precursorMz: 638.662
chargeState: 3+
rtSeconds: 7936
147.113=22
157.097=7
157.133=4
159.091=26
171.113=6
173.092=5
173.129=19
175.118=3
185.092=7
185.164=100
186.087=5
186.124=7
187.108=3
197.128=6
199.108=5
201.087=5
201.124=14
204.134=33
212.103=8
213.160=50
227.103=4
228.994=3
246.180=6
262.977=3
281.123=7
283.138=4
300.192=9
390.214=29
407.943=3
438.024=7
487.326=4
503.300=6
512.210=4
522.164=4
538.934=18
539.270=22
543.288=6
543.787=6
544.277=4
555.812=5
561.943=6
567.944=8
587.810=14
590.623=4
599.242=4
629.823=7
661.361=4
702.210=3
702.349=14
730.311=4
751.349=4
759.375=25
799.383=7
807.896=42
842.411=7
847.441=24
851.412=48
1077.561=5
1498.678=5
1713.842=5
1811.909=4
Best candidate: VLSPNANDQKGESALWGK, 0.99
Modifications: none | Matched intensity: 80% | Backbone bonds with an ion: 10 of 17 | From protein: Eukaryotic translation initiation factor 3 subunit E (TRIADDRAFT_50473, B3S263) | Protein positions: 158-175 | Precursor neutral mass: 1912.964 Da | Order not fixed by the main ion series: V1-L2, A6-K10, G11-E12, S13-A14
Peak annotations: y1 +K = 147.11, y2 +G = 204.13, y3 +W = 390.21, y4 +L = 503.30, y6 +SA = 661.36, y8 +GE = 847.44, y13++ = 702.35, y14++ +N = 759.38, y15++ +P = 807.90, y15+++ = 538.93, y16++ +S = 851.41, y16+++ = 567.94, b2 +VL = 213.16, b3 +S = 300.19, y2-H2O = 186.12, y2-NH3 = 187.11, y10-H2O++ = 543.29, y10-NH3++ = 543.79, y15-NH3++ = 799.38, y16-H2O++ = 842.41, a2 = 185.16, int SP-CO = 157.10, int LS-CO = 173.13, int SP = 185.09, int NA = 186.09, int LS = 201.12, int PN = 212.10, int PNA = 283.14, int PNAND = 512.21, imm(W) = 159.09, y15+++ iso1 = 539.27

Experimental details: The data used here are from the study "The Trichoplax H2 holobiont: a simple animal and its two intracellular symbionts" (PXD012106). The sample was prepared from Trichoplax sp. H2. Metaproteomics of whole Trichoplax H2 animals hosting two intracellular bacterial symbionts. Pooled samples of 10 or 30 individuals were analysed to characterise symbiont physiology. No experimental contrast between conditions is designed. Sample details: material: whole animals. For digestion, trypsin was used. Measured on Q Exactive (HCD).